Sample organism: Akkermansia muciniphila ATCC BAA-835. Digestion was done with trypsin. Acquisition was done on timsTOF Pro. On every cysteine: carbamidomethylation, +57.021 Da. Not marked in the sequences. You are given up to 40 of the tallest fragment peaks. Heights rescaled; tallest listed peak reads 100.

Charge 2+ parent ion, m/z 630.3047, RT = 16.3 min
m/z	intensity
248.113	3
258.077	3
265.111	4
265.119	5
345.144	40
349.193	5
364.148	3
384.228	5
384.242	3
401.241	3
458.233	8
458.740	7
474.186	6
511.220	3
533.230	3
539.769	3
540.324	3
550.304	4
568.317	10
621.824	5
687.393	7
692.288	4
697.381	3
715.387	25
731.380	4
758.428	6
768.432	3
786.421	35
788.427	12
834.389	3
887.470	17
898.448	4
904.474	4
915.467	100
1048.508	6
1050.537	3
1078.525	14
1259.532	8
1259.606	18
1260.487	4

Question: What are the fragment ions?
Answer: [(345.144, "y2"), (474.186, "y3"), (692.288, "y5"), (384.242, "b3"), (568.317, "b5"), (715.387, "b6"), (786.421, "b7"), (915.467, "b8"), (458.233, "b8^2+"), (1078.525, "b9"), (539.769, "b9^2+"), (550.304, "b5-H2O"), (697.381, "b6-H2O"), (349.193, "b6-H2O^2+"), (898.448, "b8-NH3"), (540.324, "a5"), (687.393, "a6"), (758.428, "a7"), (887.470, "a8"), (1050.537, "a9"), (1259.606, "prec"), (364.148, "AEY internal"), (511.220, "FAEY internal")]

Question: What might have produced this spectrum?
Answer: LRNPSFAEYY (99%)